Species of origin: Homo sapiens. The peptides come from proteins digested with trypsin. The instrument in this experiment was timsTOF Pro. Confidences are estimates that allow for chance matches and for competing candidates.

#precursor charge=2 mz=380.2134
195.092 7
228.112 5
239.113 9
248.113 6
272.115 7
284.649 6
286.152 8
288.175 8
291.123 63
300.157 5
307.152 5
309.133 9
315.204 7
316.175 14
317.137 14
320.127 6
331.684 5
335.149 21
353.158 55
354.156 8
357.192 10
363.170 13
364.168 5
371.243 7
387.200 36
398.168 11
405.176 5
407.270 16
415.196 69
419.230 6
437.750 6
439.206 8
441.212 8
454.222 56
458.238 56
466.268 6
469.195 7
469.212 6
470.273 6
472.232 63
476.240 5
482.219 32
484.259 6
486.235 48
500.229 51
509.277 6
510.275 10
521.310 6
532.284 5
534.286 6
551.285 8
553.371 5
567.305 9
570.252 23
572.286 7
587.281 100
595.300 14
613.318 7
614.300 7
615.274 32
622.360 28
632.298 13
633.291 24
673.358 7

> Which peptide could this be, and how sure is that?
HAGSFIK
Certainty: 85%

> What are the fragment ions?
248.113 = b3-H2O, 335.149 = b4-H2O, 353.158 = b4, 363.170 = internal AGSF, 407.270 = y3, 472.232 = a5, 482.219 = b5-H2O, 500.229 = b5, 534.286 = y5-NH3, 595.300 = b6-H2O, 613.318 = b6, 622.360 = y6

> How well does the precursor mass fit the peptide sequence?
The calculated m/z equals 380.2110; accordingly, the error equals +6.2 ppm.

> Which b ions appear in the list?
b4, b5 and b6.